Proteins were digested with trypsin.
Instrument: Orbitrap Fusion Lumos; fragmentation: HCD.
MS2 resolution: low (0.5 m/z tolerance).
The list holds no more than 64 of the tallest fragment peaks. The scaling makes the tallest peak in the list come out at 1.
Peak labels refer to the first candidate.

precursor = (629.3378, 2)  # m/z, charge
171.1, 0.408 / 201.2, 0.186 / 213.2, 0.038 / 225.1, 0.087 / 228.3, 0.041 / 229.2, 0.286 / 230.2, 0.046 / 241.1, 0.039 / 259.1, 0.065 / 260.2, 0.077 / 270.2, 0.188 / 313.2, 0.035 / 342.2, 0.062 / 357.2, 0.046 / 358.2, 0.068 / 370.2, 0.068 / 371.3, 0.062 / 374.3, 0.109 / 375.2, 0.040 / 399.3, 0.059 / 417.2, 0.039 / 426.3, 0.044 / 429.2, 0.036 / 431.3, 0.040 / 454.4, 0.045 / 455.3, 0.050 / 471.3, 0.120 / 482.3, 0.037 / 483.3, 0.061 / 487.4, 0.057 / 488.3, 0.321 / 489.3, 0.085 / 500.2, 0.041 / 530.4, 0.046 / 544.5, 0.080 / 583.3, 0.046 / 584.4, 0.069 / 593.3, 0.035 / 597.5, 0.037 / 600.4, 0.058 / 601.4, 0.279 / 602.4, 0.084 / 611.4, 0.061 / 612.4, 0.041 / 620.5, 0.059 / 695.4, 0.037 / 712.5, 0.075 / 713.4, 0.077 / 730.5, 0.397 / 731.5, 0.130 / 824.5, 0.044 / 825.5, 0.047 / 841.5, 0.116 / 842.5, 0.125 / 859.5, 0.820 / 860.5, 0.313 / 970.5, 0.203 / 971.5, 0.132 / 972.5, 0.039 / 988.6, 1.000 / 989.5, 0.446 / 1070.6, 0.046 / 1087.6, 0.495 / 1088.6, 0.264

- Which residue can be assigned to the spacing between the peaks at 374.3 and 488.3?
  The two peaks differ by 114.0; this matches asparagine (N), residue mass 114.0.

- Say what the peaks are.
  {"y2 +LK": 260.2, "y3 +N": 374.3, "y4 +N": 488.3, "y5 +I": 601.4, "y6 +E": 730.5, "y7 +E": 859.5, "y8 +E": 988.6, "y9 +V": 1087.6, "y9++": 544.5, "b2 +GI": 171.1, "b3 +V": 270.2, "b4 +E": 399.3, "y4-NH3": 471.3, "y5-NH3": 584.4, "y6-H2O": 712.5, "y6-NH3": 713.4, "y7-H2O": 841.5, "y7-NH3": 842.5, "y9-NH3": 1070.6, "y8-H2O or a9": 970.5, "p-H2O++": 620.5, "y3 iso1": 375.2, "y4 iso1": 489.3, "y5 iso1": 602.4, "y6 iso1": 731.5, "y7 iso1": 860.5, "y8 iso1": 989.5, "y9 iso1": 1088.6}

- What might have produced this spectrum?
  1. GIVEEEINNLK - 99%

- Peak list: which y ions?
  y2, y3, y4, y5, y6, y7, y8 and y9.

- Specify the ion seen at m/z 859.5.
  m/z 859.5 is due to y7, that is, the last 7 residues (EEINNLK), charge 1+.

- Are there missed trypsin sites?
  It has none.

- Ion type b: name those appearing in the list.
  b2, b3 and b4.